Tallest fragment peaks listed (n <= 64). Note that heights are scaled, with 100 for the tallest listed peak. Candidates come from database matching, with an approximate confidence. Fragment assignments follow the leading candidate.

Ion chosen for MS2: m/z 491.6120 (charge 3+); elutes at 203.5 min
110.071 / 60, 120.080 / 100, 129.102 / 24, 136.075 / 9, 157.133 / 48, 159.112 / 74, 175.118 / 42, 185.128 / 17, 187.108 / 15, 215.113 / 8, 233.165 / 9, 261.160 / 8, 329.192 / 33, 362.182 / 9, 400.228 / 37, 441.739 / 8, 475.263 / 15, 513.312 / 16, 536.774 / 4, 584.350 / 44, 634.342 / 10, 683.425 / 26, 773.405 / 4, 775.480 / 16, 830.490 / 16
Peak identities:
mz,ion
120.080,immonium F
157.133,internal AL-CO
159.112,a2+
175.118,y1+
185.128,internal AL
187.108,b2+
233.165,internal LF-CO
261.160,internal LF
329.192,y3+
400.228,y4+
513.312,y5+
584.350,y6+
683.425,y7+
830.490,y8+
Matches:
1. SVSAGQLFVALAGPR (prob. 0.99)
Formula: C66H109N19O19
Monoisotopic mass: 1471.8147 Da
Precursor error: -0.4 ppm
Matched intensity: 75%
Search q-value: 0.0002
Species: Pseudomonas putida
Residues the ladder does not order: S1-V2, S3-L7, G13-P14

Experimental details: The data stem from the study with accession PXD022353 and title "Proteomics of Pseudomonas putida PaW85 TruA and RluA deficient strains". The origin of the sample is Pseudomonas putida KT2440. Experimental condition: strain: PaW85 (KT2440 isogenic); material: whole cells; genotype: rluA deletion; medium: M9 glucose + casamino acids; time: mid-log phase. Peptides were generated by digestion with trypsin. Instrument of acquisition: LTQ Orbitrap XL.